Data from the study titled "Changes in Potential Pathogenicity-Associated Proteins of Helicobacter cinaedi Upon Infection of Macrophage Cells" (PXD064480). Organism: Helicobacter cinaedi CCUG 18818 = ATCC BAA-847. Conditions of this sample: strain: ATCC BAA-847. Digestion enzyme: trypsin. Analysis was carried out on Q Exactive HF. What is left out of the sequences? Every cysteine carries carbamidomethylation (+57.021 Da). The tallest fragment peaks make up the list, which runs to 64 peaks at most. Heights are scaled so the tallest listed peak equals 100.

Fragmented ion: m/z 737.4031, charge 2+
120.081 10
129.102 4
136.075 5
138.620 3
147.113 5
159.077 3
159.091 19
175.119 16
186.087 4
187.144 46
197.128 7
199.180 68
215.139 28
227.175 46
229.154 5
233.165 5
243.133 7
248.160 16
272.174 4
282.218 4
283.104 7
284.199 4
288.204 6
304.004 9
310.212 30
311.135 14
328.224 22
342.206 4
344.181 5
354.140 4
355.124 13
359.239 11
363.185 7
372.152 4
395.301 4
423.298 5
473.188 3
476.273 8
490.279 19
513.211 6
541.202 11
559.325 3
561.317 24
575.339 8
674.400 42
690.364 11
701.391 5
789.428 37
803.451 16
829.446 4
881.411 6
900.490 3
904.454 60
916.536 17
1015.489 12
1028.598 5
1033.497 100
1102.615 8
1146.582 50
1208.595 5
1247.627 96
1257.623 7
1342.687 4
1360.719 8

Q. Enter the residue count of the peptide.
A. 13 amino acid residues.

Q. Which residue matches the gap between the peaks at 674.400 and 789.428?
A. The peaks are 115.028 apart, matching aspartate (D) with residue mass 115.027.

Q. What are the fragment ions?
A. 175.119 = y1 +R, 288.204 = y2 +L, 359.239 = y3 +A, 490.279 = y4 +M, 561.317 = y5 +A, 674.400 = y6 +L, 789.428 = y7 +D, 904.454 = y8 +D, 1033.497 = y9 +E, 1146.582 = y10 +L, 1247.627 = y11 +T, 1360.719 = y12 +L, 227.175 = b2 +IL, 328.224 = b3 +T, 1015.489 = y9-H2O, 310.212 = b3-H2O, 423.298 = b4-H2O, 199.180 = a2, 187.144 = LT-CO internal, 197.128 = LT-H2O internal, 215.139 = LT internal, 243.133 = LE internal, 344.181 = TLE internal, 473.188 = LEDD internal

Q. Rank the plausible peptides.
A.
#1 ILTLEDDLAMALR (0.99)

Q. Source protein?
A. DNA segregation ATPase (FtsK/SpoIIIE, A0AAI8QH95), residues 680 to 692; it is shared, with other genes numbering 1.

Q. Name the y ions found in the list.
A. y1, y2, y3, y4, y5, y6, y7, y8, y9, y10, y11 and y12.

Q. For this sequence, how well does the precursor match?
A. The computed m/z is 737.4027; the error is therefore +0.5 ppm.